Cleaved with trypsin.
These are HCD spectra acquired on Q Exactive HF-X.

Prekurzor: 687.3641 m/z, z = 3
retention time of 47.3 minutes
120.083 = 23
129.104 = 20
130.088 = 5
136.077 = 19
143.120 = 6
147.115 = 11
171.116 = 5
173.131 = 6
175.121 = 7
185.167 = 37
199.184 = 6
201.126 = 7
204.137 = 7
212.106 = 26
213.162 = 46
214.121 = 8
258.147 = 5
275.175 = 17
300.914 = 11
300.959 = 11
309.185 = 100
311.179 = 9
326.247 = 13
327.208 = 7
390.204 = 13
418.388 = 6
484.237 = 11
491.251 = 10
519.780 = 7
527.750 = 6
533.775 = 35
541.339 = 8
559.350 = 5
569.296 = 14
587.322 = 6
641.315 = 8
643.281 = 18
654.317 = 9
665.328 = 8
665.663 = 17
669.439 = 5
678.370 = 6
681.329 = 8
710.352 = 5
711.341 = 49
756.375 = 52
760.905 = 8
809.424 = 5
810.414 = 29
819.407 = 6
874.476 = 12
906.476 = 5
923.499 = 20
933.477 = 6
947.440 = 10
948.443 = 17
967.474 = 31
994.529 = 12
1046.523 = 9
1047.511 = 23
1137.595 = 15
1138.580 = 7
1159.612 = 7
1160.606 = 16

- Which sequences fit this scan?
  {"RQENDLPNVALVGYTN[+0.9840]AGK": 0.99}

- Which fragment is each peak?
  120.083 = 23 ?
129.104 = 20 y1-H2O
130.088 = 5 y1-NH3
136.077 = 19 immonium Y
143.120 = 6 ?
147.115 = 11 y1
171.116 = 5 ?
173.131 = 6 ?
175.121 = 7 ?
185.167 = 37 ?
199.184 = 6 ?
201.126 = 7 ?
204.137 = 7 y2
212.106 = 26 ?
213.162 = 46 ?
214.121 = 8 ?
258.147 = 5 y3-NH3
275.175 = 17 y3
300.914 = 11 ?
300.959 = 11 ?
309.185 = 100 ?
311.179 = 9 ?
326.247 = 13 ?
327.208 = 7 ?
390.204 = 13 y4
418.388 = 6 ?
484.237 = 11 b8^2
491.251 = 10 y5
519.780 = 7 ?
527.750 = 6 ?
533.775 = 35 b9^2
541.339 = 8 ?
559.350 = 5 ?
569.296 = 14 b10^2
587.322 = 6 ?
641.315 = 8 ?
643.281 = 18 b5
654.317 = 9 y6
665.328 = 8 ?
665.663 = 17 ?
669.439 = 5 ?
678.370 = 6 ?
681.329 = 8 ?
710.352 = 5 ?
711.341 = 49 y7
756.375 = 52 b6
760.905 = 8 ?
809.424 = 5 ?
810.414 = 29 y8
819.407 = 6 ?
874.476 = 12 ?
906.476 = 5 y9-NH3
923.499 = 20 y9
933.477 = 6 ?
947.440 = 10 ?
948.443 = 17 ?
967.474 = 31 b8
994.529 = 12 y10
1046.523 = 9 ?
1047.511 = 23 ?
1137.595 = 15 ?
1138.580 = 7 ?
1159.612 = 7 ?
1160.606 = 16 ?

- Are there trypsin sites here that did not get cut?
  Uncut after R1; total 1.

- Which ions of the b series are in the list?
  b5, b6, b8, b9 and b10.

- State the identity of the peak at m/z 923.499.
  At m/z 923.499: y9, corresponding to the last 9 residues (LVGYTNAGK), charge 1+.

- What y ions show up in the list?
  y1, y2, y3, y4, y5, y6, y7, y8, y9 and y10.